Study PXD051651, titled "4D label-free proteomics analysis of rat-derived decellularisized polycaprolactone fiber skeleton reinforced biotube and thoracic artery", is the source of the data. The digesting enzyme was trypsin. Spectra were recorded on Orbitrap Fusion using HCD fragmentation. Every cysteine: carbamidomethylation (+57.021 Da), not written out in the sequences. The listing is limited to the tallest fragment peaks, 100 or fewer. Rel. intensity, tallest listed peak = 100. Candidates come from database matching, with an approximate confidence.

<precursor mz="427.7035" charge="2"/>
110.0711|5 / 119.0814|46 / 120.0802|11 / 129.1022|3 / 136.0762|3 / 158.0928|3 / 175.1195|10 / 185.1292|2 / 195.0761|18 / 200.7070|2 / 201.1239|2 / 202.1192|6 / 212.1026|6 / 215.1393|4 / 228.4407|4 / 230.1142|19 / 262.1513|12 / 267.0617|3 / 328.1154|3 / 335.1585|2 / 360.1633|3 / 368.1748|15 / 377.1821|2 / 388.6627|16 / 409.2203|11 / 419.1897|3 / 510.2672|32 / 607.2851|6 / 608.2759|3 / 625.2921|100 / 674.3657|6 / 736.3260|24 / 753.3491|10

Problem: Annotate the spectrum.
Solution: y1 at 175.1195, y2 at 262.1513, y3 at 409.2203, y4 at 510.2672, y5 at 625.2921, y6 at 753.3491, y6(2+) at 377.1821, b2 at 230.1142, y1-NH3 at 158.0928, y5-H2O at 607.2851, y6-NH3 at 736.3260, y6-H2O(2+) at 368.1748, b2-H2O at 212.1026, b3-NH3 at 328.1154, a2 at 202.1192, parent-NH3(2+) at 419.1897, immonium F at 120.0802

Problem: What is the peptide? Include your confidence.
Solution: TQDTFSR
Assignment confidence: high, 99%

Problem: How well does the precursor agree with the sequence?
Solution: The theoretical m/z is 427.7038, which gives an error of -0.6 ppm.